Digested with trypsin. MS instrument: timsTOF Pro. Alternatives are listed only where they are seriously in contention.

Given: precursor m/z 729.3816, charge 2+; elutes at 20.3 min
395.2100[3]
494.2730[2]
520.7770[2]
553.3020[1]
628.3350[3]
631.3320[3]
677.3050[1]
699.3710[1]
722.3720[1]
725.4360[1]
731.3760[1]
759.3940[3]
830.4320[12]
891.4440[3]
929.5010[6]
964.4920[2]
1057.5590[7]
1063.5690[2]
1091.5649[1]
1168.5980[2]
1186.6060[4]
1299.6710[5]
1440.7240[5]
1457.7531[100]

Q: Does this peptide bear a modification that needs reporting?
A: No, nothing to report.

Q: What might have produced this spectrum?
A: SAIEQVAQHVGYR
Chance of being right: 99%

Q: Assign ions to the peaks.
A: {"395.2100": "y3", "494.2730": "y4", "520.7770": "y9-NH3 2+", "628.3350": "b6", "631.3320": "y5", "699.3710": "b7", "759.3940": "y6", "830.4320": "y7", "929.5010": "y8", "964.4920": "b9", "1057.5590": "y9", "1063.5690": "b10", "1168.5980": "y10-H2O", "1186.6060": "y10", "1457.7531": "precursor"}

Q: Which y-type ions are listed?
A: y3, y4, y5, y6, y7, y8, y9 and y10.

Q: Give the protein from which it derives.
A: Phospholipid-transporting ATPase (L914_05883, W2NQL7), residues 178 to 190; the same sequence is also encoded elsewhere (other genes: 4).

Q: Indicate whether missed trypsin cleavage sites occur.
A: Zero missed sites.

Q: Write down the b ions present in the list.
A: b6, b7, b9 and b10.